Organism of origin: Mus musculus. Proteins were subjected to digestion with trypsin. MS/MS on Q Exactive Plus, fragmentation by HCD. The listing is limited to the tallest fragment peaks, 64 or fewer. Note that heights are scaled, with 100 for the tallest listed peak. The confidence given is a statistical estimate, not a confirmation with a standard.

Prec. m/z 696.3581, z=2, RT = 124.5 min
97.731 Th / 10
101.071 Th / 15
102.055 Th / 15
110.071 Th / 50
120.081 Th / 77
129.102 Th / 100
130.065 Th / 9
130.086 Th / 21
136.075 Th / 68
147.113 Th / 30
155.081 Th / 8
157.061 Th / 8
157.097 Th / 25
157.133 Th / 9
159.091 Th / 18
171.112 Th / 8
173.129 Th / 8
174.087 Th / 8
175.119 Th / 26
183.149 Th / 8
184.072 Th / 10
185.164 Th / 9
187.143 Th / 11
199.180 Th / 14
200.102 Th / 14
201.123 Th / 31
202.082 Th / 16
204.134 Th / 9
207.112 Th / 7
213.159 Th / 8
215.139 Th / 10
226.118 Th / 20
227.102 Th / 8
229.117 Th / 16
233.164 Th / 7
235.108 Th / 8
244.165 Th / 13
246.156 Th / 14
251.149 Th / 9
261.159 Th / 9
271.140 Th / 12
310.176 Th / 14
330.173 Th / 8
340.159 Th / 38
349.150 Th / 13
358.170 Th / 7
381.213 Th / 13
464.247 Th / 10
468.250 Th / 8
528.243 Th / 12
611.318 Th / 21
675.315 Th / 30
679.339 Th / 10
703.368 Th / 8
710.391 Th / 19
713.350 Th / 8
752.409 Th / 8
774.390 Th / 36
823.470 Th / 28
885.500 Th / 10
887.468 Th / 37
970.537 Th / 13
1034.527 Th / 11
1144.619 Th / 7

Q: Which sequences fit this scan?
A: GVNSFLVFM(+15.99)AYK (confidence 99%)

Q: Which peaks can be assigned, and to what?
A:
mz,ion
129.102,a(2)
120.081,Imm-F
136.075,Imm-Y
340.159,b(4)-H2O
887.468,y(7)
774.390,y(6)
147.113,y(1)
675.315,y(5)
823.470,y(7)-CH4SO
157.097,b(2)
130.086,y(1)-NH3
611.318,y(5)-CH4SO
710.391,y(6)-CH4SO
202.082,NS internal
310.176,y(2)
970.537,y(8)-CH4SO
349.150,NSF internal
381.213,y(3)
528.243,y(4)
271.140,b(3)
1034.527,y(8)
464.247,y(4)-CH4SO
184.072,NS-H2O internal
261.159,FL internal
185.164,LV-CO internal
174.087,NS-CO internal
235.108,SF internal
213.159,LV internal
207.112,SF-CO internal
233.164,FL-CO internal
358.170,b(4)

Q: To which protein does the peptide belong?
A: Dihydropyrimidinase-related protein 4 (Dpysl4, O35098), residues 160 to 171.

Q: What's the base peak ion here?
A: Peak at m/z 129.102, assigned a(2): the first 2 residues (GV), charge 1+, minus CO.

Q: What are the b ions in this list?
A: b2, b3 and b4.